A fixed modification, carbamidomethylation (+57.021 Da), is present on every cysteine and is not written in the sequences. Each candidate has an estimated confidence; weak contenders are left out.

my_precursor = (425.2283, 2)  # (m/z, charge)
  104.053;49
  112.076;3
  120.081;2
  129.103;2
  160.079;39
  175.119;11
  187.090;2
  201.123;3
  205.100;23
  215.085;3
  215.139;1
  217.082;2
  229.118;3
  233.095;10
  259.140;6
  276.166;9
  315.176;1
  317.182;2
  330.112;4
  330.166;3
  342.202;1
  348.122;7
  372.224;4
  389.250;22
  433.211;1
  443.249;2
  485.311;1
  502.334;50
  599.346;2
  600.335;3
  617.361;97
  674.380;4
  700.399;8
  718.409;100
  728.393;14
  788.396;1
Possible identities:
1. MTDLLTR (prob. 0.99)
PTMs: none; Share of listed intensity explained: 86%; Bonds covered: 6 of 6; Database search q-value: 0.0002; Precursor neutral mass: 848.442 Da; Residues whose order the peaks leave open: none
Assigned peaks:
imm M: 104.053
y1: 175.119
DL-CO internal: 201.123
a2: 205.100
b2-H2O: 215.085
LT internal: 215.139
TD internal: 217.082
DL internal: 229.118
b2: 233.095
y2-NH3: 259.140
y2: 276.166
b3-H2O: 330.112
TDL internal: 330.166
DLL internal: 342.202
b3: 348.122
y3-NH3: 372.224
y3: 389.250
TDLL internal: 443.249
y4-NH3: 485.311
y4: 502.334
y5-H2O: 599.346
y5-NH3: 600.335
y5: 617.361
y6-H2O: 700.399
y6: 718.409

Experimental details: organism=Acanthamoeba castellanii str. Neff. Conditions of this sample: strain: Neff; material: purified mature cyst walls. Cleaved with trypsin.